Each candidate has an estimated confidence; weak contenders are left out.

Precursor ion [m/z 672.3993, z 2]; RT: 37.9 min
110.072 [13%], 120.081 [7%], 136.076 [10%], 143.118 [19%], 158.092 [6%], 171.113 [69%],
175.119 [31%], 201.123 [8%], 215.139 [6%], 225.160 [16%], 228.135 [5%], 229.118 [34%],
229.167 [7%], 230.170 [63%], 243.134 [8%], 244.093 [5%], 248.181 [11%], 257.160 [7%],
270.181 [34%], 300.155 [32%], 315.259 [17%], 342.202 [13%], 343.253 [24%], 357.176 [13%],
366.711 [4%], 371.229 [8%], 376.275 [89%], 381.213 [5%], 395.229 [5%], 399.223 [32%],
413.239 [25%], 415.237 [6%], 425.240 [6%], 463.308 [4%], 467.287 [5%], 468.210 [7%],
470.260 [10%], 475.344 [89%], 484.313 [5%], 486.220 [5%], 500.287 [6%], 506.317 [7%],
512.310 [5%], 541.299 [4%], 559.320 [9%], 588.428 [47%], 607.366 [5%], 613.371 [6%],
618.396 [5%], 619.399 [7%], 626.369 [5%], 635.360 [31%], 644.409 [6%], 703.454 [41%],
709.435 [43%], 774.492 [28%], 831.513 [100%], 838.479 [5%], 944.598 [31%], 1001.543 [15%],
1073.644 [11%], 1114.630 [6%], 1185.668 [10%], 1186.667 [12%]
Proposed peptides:
* [TMT6plex]-IYEPPLGAVR (prob. 90%)
Mods: a TMT 6/10/11-plex tag on the N-terminus | Formula: C60[13C]4H103N14[15N]O16 | Precursor error: +2.1 ppm | Backbone bonds with an ion: 4 of 9 | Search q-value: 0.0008
Identified fragments: imm(Y) = 136.076; y1-17 = 158.092; y1 = 175.119; whole tag = 230.170; y2-17 = 257.160; a1 = 315.259; b1 = 343.253; b2 = 506.317; a3 = 607.366; b3 = 635.360; y7 = 709.435; y8 = 838.479; y9 = 1001.543

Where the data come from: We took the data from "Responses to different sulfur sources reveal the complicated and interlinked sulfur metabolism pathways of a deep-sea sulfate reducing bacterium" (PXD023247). Sample species: Oceanidesulfovibrio marinus. Recorded for this sample: run type: fraction series; strain: CS1; material: cells. Enzyme used for proteolysis: trypsin. Acquisition: HCD on Q Exactive Plus.